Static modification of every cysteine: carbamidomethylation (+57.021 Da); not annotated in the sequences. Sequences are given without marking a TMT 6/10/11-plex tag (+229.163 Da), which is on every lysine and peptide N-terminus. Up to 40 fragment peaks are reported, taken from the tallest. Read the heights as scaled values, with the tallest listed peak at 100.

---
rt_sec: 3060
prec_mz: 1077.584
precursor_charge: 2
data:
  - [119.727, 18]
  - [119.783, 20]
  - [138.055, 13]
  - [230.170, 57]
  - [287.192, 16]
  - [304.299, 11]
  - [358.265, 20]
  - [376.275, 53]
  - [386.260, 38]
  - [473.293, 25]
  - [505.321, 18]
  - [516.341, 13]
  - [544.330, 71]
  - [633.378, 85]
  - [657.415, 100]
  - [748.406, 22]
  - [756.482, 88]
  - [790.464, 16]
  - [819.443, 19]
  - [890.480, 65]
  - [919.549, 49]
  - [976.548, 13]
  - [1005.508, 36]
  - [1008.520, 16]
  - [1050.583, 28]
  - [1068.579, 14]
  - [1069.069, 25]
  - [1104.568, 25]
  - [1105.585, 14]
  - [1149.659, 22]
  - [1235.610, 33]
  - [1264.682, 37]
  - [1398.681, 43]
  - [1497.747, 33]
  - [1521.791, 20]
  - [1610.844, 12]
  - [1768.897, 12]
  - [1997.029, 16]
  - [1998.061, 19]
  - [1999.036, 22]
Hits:
1. GVSAIVYMVDAADQEK, probability 99%
Modifications: only the fixed ones
Formula: C89[13C]8H158N20[15N]2O30S
Monoisotopic mass: 2153.1444 Da
Share of listed intensity explained: 85%
Protein: Similar to ADP-ribosylation factor-like 10B (Predicted) (Arl8a, A6ICE2)
Precursor neutral mass: 2153.153 Da
Order taken from the database: none
Peaks accounted for:
230.170: cleaved tag
287.192: b1+
358.265: a2+
376.275: y1+
386.260: b2+
473.293: b3+
505.321: y2+
544.330: b4+
633.378: y3+
657.415: b5+
748.406: y4+
756.482: b6+
819.443: y5+
890.480: y6+
919.549: b7+
1005.508: y7+
1050.583: b8+
1068.579: precursor-H2O++
1069.069: precursor-NH3++
1104.568: y8+
1149.659: b9+
1235.610: y9+
1264.682: b10+
1398.681: y10+
1497.747: y11+
1521.791: b13+
1610.844: y12+
1768.897: y14+

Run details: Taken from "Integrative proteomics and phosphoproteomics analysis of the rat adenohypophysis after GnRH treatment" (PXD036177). Organism(s): Rattus norvegicus. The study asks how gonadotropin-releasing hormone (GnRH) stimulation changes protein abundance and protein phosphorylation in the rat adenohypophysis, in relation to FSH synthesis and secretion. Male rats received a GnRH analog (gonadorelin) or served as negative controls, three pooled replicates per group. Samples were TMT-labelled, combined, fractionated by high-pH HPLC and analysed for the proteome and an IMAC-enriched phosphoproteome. Proteins were proteolysed with trypsin. Peptides were fragmented with HCD and the spectra were recorded on Q Exactive HF.